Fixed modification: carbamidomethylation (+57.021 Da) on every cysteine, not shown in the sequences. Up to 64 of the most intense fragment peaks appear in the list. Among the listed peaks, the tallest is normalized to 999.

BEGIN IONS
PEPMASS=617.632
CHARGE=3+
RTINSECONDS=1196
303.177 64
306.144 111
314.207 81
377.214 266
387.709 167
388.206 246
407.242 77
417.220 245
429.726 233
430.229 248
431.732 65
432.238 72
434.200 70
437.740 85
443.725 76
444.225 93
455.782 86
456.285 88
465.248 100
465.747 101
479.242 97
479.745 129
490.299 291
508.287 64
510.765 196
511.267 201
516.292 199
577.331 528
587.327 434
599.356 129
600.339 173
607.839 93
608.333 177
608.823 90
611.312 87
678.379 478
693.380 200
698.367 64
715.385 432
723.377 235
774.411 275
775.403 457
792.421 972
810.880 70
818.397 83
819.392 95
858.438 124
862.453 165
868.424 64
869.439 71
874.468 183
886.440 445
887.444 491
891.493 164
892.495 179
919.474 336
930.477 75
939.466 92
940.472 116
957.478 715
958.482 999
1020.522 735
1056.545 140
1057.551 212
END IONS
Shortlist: {"SQLDWAEAEQPGHAGVR": "moderate, 70%"}
Observed mass: 1849.874 Da
Marked peaks:
- y10^2+, 511.267
- y12^2+, 611.312
- y7, 693.380
- y15^2+, 818.397
Probable co-eluting peptide: LVTGFQAVNQR, charge 2, m/z 616.84; its peaks: y2 303.177, b3 314.207, y3 417.220, y4 516.292, y5 587.327, y6 715.385, y7 862.453, y8 919.474, y9 1020.522

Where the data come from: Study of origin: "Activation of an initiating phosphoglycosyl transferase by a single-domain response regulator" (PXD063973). Organism of origin: Myxococcus xanthus DK 1622. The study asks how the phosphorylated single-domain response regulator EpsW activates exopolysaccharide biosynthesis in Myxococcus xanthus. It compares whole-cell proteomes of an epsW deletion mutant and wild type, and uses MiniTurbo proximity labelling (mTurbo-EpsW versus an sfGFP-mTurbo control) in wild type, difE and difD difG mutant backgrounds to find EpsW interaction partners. Sample details: strain: DK1622 background; material: cells. Digestion: trypsin. The instrument in this experiment was Orbitrap Exploris 480; ions were fragmented by HCD.